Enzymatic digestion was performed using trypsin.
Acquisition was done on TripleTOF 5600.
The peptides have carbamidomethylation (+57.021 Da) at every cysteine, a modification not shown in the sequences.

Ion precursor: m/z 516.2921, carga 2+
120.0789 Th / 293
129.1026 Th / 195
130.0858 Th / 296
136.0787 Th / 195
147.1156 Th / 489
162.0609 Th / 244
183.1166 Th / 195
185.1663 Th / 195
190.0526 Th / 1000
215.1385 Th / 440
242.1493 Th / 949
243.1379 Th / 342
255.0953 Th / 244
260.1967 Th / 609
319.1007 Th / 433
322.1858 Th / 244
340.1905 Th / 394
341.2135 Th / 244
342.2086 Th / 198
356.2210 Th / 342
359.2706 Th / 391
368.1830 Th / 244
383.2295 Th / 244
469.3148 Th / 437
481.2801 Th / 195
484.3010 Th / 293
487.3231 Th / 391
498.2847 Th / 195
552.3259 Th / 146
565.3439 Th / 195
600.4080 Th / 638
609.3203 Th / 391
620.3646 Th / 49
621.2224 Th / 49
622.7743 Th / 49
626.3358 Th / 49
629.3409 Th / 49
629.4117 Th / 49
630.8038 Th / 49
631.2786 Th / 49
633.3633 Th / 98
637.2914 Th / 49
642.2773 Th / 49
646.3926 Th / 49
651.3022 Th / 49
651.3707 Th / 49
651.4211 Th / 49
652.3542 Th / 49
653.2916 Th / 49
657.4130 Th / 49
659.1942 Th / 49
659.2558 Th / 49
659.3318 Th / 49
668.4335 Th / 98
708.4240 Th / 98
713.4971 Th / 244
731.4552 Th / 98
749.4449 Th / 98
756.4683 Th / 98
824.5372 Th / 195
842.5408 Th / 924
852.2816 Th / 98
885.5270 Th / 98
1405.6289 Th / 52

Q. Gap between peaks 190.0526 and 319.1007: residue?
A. The difference is 129.0481, which corresponds to glutamate (E), residue mass 129.0426.

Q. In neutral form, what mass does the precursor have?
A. Using (m/z − 1.00728) × 2, the mass is 1030.570 Da.

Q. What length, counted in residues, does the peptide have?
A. 8 residues.

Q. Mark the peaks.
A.
147.12,y1
260.20,y2
359.27,y3
487.32,y4
600.41,y5
713.50,y6
842.54,y7
190.05,b1
319.10,b2
129.10,y1-H2O
130.09,y1-NH3
469.31,y4-H2O
824.54,y7-H2O
368.18,b3-CH4SO
162.06,a1
484.30,p-CH4SO 2+
215.14,internal-EL-CO
242.15,internal-LQ
243.14,internal-EL
356.22,internal-ELL

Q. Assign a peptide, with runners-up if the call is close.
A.
1) [Acetyl]-M[Oxidation]ELLQVLK (prob. 99%)